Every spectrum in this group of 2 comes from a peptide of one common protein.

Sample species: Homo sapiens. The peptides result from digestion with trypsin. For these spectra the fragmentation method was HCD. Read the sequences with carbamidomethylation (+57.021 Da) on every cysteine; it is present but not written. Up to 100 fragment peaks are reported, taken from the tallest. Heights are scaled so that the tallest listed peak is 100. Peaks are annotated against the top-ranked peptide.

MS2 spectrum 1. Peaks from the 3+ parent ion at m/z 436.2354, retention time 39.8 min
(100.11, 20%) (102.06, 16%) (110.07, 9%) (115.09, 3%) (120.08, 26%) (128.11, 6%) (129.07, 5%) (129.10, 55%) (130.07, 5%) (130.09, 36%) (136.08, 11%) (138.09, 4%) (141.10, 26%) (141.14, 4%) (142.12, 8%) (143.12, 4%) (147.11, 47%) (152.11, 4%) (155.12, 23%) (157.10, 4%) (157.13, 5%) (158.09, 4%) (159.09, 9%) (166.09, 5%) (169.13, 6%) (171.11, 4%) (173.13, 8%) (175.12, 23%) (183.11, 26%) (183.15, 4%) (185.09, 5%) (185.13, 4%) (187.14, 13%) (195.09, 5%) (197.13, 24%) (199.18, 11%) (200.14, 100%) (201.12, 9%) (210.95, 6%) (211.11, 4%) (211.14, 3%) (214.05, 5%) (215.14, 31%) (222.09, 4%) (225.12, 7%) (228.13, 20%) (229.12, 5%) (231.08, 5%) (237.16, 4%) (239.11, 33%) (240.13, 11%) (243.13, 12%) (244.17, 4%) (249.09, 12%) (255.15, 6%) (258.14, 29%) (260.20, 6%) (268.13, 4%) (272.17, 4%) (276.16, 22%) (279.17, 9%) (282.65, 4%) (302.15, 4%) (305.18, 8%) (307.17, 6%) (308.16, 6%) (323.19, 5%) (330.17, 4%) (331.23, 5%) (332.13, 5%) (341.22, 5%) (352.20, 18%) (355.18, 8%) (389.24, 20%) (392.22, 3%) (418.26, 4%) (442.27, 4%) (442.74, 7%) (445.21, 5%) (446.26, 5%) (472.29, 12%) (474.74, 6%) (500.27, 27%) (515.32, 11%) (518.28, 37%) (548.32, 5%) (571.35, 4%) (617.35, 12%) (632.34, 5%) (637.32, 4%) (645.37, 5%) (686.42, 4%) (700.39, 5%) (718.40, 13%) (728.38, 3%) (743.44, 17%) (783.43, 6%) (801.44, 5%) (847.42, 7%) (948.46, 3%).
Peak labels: 147.11 y1, 276.16 y2, 389.24 y3, 518.28 y4, 617.35 y5, 718.40 y6, 228.13 b2, 341.22 b3, 442.27 b4, 129.10 y1-18, 130.09 y1-17, 258.14 y2-18, 500.27 y4-18, 700.39 y6-18, 801.44 y7-64, 847.42 y7-18, 474.74 y8-18^2, 211.11 b2-17, 200.14 a2, 330.17 internal TVE, 102.06 E immonium
Matches:
  NILTM[Oxidation]TVELEK (high)

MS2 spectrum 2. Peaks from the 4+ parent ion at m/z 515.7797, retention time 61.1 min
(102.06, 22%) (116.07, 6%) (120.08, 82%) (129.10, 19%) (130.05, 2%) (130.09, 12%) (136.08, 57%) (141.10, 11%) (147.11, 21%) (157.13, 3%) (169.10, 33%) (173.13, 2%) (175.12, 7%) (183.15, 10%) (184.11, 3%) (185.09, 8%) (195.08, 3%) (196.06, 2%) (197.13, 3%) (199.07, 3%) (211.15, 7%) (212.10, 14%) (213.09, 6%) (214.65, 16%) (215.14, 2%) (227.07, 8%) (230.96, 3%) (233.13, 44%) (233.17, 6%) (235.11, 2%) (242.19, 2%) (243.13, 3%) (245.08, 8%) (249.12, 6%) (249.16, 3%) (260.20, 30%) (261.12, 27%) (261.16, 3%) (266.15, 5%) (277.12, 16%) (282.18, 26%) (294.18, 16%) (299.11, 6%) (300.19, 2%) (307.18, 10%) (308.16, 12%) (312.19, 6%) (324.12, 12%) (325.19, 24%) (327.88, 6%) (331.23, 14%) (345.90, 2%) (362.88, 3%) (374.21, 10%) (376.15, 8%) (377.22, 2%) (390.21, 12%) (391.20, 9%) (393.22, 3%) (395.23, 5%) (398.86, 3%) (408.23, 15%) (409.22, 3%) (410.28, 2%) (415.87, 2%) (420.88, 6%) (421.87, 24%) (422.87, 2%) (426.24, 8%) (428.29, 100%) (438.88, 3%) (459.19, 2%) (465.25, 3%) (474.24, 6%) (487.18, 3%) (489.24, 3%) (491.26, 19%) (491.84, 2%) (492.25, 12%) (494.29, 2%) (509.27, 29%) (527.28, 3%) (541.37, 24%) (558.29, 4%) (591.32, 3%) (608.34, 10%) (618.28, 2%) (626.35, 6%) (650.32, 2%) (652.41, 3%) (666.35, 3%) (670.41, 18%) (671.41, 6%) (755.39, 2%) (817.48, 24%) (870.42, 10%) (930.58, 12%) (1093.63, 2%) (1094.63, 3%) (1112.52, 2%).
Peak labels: 147.11 y1, 260.20 y2, 331.23 y3, 428.29 y4, 214.65 y4^2, 541.37 y5, 670.41 y6, 817.48 y7, 930.58 y8, 1093.63 y9, 212.10 b2, 325.19 b3, 426.24 b4, 527.28 b5, 626.35 b6, 755.39 b7, 870.42 b8, 129.10 y1-18, 130.09 y1-17, 242.19 y2-18, 410.28 y4-18, 652.41 y6-18, 195.08 b2-17, 307.18 b3-18, 308.16 b3-17, 408.23 b4-18, 509.27 b5-18, 608.34 b6-18, 1112.52 b10-18, 184.11 a2, 141.10 internal PA-28, 169.10 internal PA, 183.15 internal PL-28, 185.09 internal DP-28, 197.13 internal LT-18, 211.15 internal PL, 213.09 internal DP, 215.14 internal LT, 227.07 internal ED-18, 233.13 internal PY-28, 233.17 internal LF-28, 243.13 internal EL, 245.08 internal ED, 249.12 internal FE-28, 261.12 internal PY, 261.16 internal LF, 277.12 internal FE, 282.18 internal LPA, 294.18 internal PLT-18, 312.19 internal PLT, 374.21 internal PYL, 376.15 internal DPY, 390.21 internal LFE, 650.32 internal PYLFE, 102.06 E immonium, 120.08 F immonium, 136.08 Y immonium, 1094.63 y9 13C
Matches:
  NPLTTVEDPYLFELPALK (high)

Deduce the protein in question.
Leucine-rich repeat-containing protein 37B (LRRC37B, Q96QE4).

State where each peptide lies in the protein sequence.
NPLTTVEDPYLFELPALK (664-681), NILTMTVELEK (697-707).

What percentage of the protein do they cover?
They cover 29 of 947 residues (3%).